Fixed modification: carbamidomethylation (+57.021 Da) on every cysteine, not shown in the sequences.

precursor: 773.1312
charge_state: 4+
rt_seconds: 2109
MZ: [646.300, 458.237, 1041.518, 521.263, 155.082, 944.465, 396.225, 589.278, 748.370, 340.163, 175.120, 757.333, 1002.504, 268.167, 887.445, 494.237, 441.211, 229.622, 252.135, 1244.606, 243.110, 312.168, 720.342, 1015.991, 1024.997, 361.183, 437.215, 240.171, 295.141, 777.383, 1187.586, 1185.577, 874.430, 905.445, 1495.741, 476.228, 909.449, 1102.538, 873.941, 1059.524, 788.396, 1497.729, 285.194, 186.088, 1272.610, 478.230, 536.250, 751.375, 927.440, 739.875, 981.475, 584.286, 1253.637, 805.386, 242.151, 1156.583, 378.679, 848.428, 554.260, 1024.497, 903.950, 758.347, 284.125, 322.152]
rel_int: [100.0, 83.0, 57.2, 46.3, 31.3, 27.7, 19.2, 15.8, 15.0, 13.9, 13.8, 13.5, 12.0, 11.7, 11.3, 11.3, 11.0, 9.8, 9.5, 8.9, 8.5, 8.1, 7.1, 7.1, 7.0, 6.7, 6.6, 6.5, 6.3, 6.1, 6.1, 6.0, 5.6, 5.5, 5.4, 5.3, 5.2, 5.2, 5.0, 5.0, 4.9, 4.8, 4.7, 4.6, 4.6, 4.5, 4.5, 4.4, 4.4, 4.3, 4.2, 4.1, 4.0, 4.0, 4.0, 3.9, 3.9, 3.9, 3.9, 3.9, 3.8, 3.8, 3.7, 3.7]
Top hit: GGAGPPGPEGGKGPAGPPGPPGASGSPGLQGMPGER
Reliability: 99%
Modifications: none | Elemental formula: C131H205N41O44S | Share of listed intensity explained: 86% | Bond coverage: 21 of 35 | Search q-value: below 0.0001 | Protein's organism: Mus musculus | Neutral mass: 3088.496 Da | Order taken from the database: G1-A3, P8-A15, P17-G19, P21-G22, L29-Q30, G34-E35
Labelled peaks:
int GP: 155.082
y1: 175.120
b3: 186.088
y4++: 229.622
int LQ: 242.151
b4: 243.110
int GPP: 252.135
int PGL: 268.167
int GPE: 284.125
y5++: 295.141
a5: 312.168
b5-H2O: 322.152
b5: 340.163
y3: 361.183
y7-H2O++: 378.679
int PGLQ: 396.225
b6: 437.215
y4-NH3: 441.211
y4: 458.237
b7-H2O: 476.228
int PPGPE: 478.230
b7: 494.237
y10++: 521.263
y12-H2O++: 584.286
y5: 589.278
y6: 646.300
b19++: 748.370
y7-NH3: 757.333
b22++: 873.941
y8: 887.445
b23++: 909.449
y9-NH3: 927.440
y9: 944.465
b25++: 981.475
b26-H2O++: 1015.991
y10-NH3: 1024.497
b26++: 1024.997
y10: 1041.518
y12: 1185.577
b15: 1187.586
b16: 1244.606
y13: 1272.610
b19: 1495.741
y16: 1497.729

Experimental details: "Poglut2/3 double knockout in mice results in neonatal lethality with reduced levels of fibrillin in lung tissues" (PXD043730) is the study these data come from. In terms of species, the sample is from Mus musculus. Digestion protease: trypsin. Note that the data were acquired on Q Exactive with HCD fragmentation.